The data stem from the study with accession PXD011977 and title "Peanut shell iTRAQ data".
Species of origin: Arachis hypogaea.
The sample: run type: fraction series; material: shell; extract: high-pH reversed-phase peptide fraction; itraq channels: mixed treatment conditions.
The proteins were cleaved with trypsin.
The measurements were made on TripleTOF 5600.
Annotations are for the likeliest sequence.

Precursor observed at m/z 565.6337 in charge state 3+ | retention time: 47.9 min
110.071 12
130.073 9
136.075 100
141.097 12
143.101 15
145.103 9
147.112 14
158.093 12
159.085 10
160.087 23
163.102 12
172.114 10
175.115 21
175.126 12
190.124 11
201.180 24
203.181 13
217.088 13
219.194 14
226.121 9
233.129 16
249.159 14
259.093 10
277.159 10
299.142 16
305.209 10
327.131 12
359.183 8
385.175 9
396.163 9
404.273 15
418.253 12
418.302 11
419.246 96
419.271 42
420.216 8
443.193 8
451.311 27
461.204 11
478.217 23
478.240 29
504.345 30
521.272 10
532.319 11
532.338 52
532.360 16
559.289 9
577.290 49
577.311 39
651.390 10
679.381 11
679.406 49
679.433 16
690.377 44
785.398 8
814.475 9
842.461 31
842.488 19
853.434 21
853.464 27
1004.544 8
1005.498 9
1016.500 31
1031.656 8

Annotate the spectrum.
175.115 [y(1) +R]; 478.217 [y(4) +SSE]; 577.290 [y(5) +V]; 690.377 [y(6) +L]; 853.434 [y(7) +Y]; 1016.500 [y(8) +Y]; 419.246 [b(1) +(itraq8)-N]; 532.338 [b(2) +L]; 679.406 [b(3) +F]; 842.461 [b(4) +Y]; 158.093 [y(1)-NH3]; 461.204 [y(4)-NH3]; 559.289 [y(5)-H2O]; 504.345 [a(2)]; 814.475 [a(4)]; 136.075 [Y immonium]; 305.209 [intact tag]

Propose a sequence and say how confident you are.
(itraq8)-NLFYYLVSSER
P(correct): 0.99

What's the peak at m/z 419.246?
Assignment for m/z 419.246: b(1), i.e. the first residue (N), charge 1+.

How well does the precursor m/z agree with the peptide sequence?
Compared with the calculated m/z (565.6400), the error amounts to -11.2 ppm.

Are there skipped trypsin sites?
Zero.

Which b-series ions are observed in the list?
b1, b2, b3 and b4.